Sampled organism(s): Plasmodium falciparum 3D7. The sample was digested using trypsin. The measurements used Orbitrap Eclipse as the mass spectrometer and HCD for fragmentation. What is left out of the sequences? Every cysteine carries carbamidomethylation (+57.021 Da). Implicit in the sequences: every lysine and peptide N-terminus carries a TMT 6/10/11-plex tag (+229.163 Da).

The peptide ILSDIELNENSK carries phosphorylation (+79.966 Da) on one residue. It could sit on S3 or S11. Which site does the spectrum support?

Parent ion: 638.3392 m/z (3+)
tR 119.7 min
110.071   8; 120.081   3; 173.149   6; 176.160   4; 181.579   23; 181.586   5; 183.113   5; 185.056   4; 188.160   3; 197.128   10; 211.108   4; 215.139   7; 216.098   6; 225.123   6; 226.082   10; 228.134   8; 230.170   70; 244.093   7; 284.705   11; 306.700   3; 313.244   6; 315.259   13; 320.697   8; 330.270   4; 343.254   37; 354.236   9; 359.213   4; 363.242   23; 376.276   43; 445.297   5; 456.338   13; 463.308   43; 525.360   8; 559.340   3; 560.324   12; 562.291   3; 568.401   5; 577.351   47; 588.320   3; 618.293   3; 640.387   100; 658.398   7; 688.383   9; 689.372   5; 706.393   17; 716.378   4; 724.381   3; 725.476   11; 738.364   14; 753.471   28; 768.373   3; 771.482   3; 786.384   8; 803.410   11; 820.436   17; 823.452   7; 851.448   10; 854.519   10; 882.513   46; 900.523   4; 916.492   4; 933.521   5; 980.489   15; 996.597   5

The modification is assigned to S3: ILS[+79.9663]DIELNENSK. Agreement with y2 at 463.308, y3 at 577.351 and y4 at 706.393 is found for S3 but not for S11.

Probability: 0.99
Peak annotations: 376.276 y1, 463.308 y2, 577.351 y3, 706.393 y4, 820.436 y5, 933.521 y6, 343.254 b1, 456.338 b2, 738.364 b4, 851.448 b5, 980.489 b6, 445.297 y2-H2O, 559.340 y3-H2O, 560.324 y3-NH3, 688.383 y4-H2O, 689.372 y4-NH3, 803.410 y5-NH3, 916.492 y6-NH3, 525.360 b3-H3PO4, 640.387 b4-H3PO4, 753.471 b5-H3PO4, 882.513 b6-H3PO4, 315.259 a1, 823.452 a5, 216.098 internal NE-CO, 226.082 internal NE-H2O, 228.134 internal LN, 244.093 internal NE, 230.170 cleaved tag